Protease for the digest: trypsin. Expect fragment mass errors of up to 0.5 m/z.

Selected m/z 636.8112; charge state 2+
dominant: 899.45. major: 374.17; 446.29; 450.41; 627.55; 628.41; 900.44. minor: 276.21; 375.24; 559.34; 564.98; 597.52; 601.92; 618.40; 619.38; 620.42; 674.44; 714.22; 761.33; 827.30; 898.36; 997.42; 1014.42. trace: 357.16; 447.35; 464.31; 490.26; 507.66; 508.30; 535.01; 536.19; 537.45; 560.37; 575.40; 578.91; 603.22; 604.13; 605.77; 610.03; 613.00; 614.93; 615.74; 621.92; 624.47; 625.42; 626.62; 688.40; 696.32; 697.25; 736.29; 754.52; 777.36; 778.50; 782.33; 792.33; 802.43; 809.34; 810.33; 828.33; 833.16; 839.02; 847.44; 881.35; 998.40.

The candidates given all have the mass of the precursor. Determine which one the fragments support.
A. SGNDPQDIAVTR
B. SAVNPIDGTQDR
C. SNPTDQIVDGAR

Option A: SGNDPQDIAVTR.

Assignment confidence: 99%
Matched peaks: y2+ (276.21) | b4+ (374.17) | y3+ (375.24) | y4+ (446.29) | y4+ 13C (447.35) | y8++ (450.41) | y5+ (559.34) | y5+ 13C (560.37) | y10++ (564.98) | parent-H2O++ (627.55) | y6+ (674.44) | b7-H2O+ (696.32) | b7+ (714.22) | y7+ (802.43) | b8-H2O+ (809.34) | b8-NH3+ (810.33) | b8+ (827.30) | b8+ 13C (828.33) | b9-NH3+ (881.35) | b9+ (898.36) | y8+ (899.45) | y8+ 13C (900.44) | b10+ (997.42) | b10+ 13C (998.40) | y9+ (1014.42)